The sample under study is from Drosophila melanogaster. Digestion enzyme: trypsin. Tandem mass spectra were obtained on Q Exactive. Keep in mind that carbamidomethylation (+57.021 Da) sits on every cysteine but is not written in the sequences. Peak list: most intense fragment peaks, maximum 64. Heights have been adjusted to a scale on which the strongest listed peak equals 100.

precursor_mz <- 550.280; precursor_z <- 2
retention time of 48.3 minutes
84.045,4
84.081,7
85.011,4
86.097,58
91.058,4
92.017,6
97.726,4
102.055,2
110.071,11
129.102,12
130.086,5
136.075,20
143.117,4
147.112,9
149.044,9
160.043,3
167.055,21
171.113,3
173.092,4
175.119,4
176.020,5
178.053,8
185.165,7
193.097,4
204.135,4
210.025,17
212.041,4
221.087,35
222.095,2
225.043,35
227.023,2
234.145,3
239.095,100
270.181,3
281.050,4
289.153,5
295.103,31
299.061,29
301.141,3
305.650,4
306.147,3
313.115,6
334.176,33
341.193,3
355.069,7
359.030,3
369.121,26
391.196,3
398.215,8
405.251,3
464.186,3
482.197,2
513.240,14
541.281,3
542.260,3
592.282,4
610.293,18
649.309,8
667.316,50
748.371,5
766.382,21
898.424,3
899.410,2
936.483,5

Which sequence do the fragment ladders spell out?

Since the precursor at m/z 550.280 has charge 2+, its neutral mass is 1098.545 Da.

y-ion series, C-terminus onward, starting at 19.018 (water plus a proton):
y1 147.112: +128.094 = K
y2 204.135: +57.023 = G
y3 341.193: +137.058 = H
y4 398.215: +57.022 = G
y5 513.240: +115.025 = perhaps D
y6 610.293: +97.053 = P
y7 667.316: +57.023 = G
y8 766.382: +99.066 = V
y10 936.483: +170.101 = a gap that fits A + V, or G + L/I (order open)
From: last y ion; to: whole peptide (MH+); difference: 163.07 = Y

Reading, N- to C-terminus: Y{170.101}VGP{115.025}GHGK (unresolved stretches are given as masses).

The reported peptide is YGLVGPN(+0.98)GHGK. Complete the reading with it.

170.101: GL, 170.106 by calculation
115.025: N(+0.98), 115.027 by calculation
Whole peptide: calculated 1098.546 Da, measured 1098.545.

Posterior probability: 99%
Matched peaks: immonium L/I = 86.097, y7 = 667.316, b3 = 334.176, y8 = 766.382, immonium Y = 136.075, y6 = 610.293, y5 = 513.240, y1-H2O = 129.102, immonium H = 110.071, y1 = 147.112, y4 = 398.215, immonium K-NH3 = 84.081, y10 = 936.483, y1-NH3 = 130.086, a2 = 193.097, y2 = 204.135, y6++ = 305.650, internal PN(+0.98)GHG = 464.186, internal GLV = 270.181, y3 = 341.193